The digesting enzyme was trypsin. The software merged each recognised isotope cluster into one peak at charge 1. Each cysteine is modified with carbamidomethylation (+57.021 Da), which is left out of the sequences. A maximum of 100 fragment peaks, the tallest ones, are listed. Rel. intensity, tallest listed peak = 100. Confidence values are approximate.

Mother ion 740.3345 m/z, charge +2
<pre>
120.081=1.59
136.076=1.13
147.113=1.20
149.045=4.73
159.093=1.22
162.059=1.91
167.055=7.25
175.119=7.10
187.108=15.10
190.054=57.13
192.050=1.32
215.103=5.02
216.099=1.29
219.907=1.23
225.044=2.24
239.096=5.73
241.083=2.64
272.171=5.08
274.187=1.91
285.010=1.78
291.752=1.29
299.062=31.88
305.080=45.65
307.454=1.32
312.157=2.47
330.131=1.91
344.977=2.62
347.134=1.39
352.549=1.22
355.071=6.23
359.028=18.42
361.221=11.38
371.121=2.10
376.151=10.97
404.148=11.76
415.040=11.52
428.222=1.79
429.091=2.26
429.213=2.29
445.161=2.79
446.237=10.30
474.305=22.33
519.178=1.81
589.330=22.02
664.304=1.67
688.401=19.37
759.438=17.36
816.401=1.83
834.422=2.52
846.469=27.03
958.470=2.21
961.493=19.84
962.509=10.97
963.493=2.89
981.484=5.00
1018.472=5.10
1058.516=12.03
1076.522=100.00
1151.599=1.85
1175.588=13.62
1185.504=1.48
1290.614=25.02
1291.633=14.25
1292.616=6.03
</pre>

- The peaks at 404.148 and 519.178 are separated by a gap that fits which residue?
  A residue mass of 115.027, that of aspartate (D), matches the observed gap of 115.030.

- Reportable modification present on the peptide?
  Yes, it carries acetylation on the N-terminus and oxidation on M1.

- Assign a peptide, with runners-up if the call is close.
  [Acetyl]-M[Oxidation]DVDDSAVDLSVR [firm, 99%]

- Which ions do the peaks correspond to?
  [(175.119, "y1"), (274.187, "y2"), (361.221, "y3"), (474.305, "y4"), (589.330, "y5"), (688.401, "y6"), (759.438, "y7"), (846.469, "y8"), (961.493, "y9"), (1076.522, "y10"), (1175.588, "y11"), (1290.614, "y12"), (190.054, "b1"), (305.080, "b2"), (404.148, "b3"), (519.178, "b4"), (1058.516, "y10-18"), (241.083, "b2-64"), (162.059, "a1"), (376.151, "a3"), (187.108, "internal SV"), (215.103, "internal DV"), (330.131, "internal DVD")]

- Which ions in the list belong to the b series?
  b1, b2, b3 and b4.

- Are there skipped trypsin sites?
  The peptide contains none.